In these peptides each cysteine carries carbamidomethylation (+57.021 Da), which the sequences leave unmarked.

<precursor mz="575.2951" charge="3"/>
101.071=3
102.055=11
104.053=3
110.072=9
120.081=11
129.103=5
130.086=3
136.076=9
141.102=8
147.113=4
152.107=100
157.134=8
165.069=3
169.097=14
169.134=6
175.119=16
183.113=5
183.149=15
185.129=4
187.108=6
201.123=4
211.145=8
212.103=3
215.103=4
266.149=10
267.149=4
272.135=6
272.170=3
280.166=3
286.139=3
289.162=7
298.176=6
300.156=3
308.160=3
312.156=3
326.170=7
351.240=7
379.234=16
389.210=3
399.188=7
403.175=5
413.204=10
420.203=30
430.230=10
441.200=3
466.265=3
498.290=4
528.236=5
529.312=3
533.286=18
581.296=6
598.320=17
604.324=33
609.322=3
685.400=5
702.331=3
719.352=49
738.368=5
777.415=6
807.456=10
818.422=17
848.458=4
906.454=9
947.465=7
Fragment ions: 102.055 -> imm E; 104.053 -> imm M; 141.102 -> a2; 157.134 -> internal-AI-CO; 169.097 -> b2; 175.119 -> y1; 183.113 -> internal-IS-H2O; 183.149 -> internal-PI-CO; 185.129 -> internal-AI; 187.108 -> internal-VD-CO; 201.123 -> internal-IS; 211.145 -> internal-PI; 215.103 -> internal-VD; 266.149 -> b3; 267.149 -> y4 2+; 272.135 -> y2-NH3; 280.166 -> internal-PIS-H2O; 286.139 -> internal-VDA; 289.162 -> y2; 298.176 -> internal-PIS; 300.156 -> internal-DAI; 308.160 -> internal-K[+68.0262]E-H2O; 312.156 -> internal-DK[+68.0262]; 326.170 -> internal-K[+68.0262]E; 351.240 -> a4; 379.234 -> b4; 389.210 -> b7 2+; 399.188 -> internal-SDK[+68.0262]; 403.175 -> y3-NH3; 413.204 -> internal-PISD; 420.203 -> y3; 441.200 -> internal-DK[+68.0262]E; 466.265 -> b5; 533.286 -> y4; 581.296 -> b6; 604.324 -> y5; 609.322 -> internal-PISDK[+68.0262]; 702.331 -> y6-NH3; 719.352 -> y6; 738.368 -> internal-PISDK[+68.0262]E; 777.415 -> b7; 818.422 -> y7; 906.454 -> b8; 947.465 -> y8
Candidate: PAPISDK[+68.0262]EVDAIMNR 0.90
Mods: crotonylation on K7 | Calculated monoisotopic mass: 1722.8611 Da | Precursor error: +1.4 ppm | Backbone bonds with an ion: 13 of 14 | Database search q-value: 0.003 | Source protein: Transcription termination/antitermination protein NusG (nusG, P0AFG1) | Protein positions: 100-114 | Protein's organism: Escherichia coli | Order not shown by the fragments: P1-A2

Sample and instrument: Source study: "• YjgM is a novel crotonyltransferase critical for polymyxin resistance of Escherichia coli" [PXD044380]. The sample originates from Escherichia coli. Whole-cell protein digested with trypsin; crotonyl-lysine peptides enriched with anti-crotonyl resin; nanoLC on a 15 cm C18 column with a 40 min gradient; NSI Q Exactive Plus MS/MS. Recorded for this sample: material: whole-cell protein; genotype: wild type; extract: crotonyl-lysine peptide enrichment. Digestion of the proteins employed trypsin. Spectra were acquired by HCD fragmentation.